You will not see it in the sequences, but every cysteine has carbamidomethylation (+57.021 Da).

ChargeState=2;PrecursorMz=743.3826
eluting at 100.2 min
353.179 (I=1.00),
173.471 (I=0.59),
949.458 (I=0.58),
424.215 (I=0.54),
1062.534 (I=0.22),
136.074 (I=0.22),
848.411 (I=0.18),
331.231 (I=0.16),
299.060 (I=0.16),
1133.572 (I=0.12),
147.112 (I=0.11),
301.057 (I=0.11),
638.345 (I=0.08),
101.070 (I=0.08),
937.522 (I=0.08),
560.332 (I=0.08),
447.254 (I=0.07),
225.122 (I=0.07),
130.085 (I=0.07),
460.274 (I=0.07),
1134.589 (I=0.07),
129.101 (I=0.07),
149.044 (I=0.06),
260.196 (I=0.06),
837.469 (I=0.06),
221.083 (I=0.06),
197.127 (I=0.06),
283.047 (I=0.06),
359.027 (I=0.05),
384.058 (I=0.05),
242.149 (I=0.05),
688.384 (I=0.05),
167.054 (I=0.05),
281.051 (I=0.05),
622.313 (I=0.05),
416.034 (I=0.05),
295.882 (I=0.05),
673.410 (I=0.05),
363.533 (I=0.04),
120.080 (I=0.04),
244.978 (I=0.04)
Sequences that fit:
#1 [Gln->pyro-Glu]-QLQALTCDLEALK, probability 99%
Mods: cyclisation to pyroglutamate on the N-terminus; Precursor error: -2.6 ppm; Bond coverage: 10 of 12; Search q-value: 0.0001; Measured neutral mass: 1484.751 Da; Order not fixed by the main ion series: Q1-L2, D8-L9
Fragment ions: 147.112 (y1+), 260.196 (y2+), 331.231 (y3+), 460.274 (y4+), 688.384 (y6+), 848.411 (y7+), 949.458 (y8+), 1062.534 (y9+), 1133.572 (y10+), 225.122 (b2+), 353.179 (b3+), 424.215 (b4+), 638.345 (b6+), 129.101 (y1-H2O+), 130.085 (y1-NH3+), 622.313 (y11-H2O++), 197.127 (a2+), 242.149 (int LQ), 101.070 (imm Q)

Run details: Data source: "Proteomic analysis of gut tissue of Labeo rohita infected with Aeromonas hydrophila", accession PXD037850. The sample derives from Labeo rohita. Experimental condition: material: intestine tissue; treatment: vehicle (PBS injection); time: 48 hours post infection. enzyme=trypsin. Measured on Orbitrap Fusion (HCD).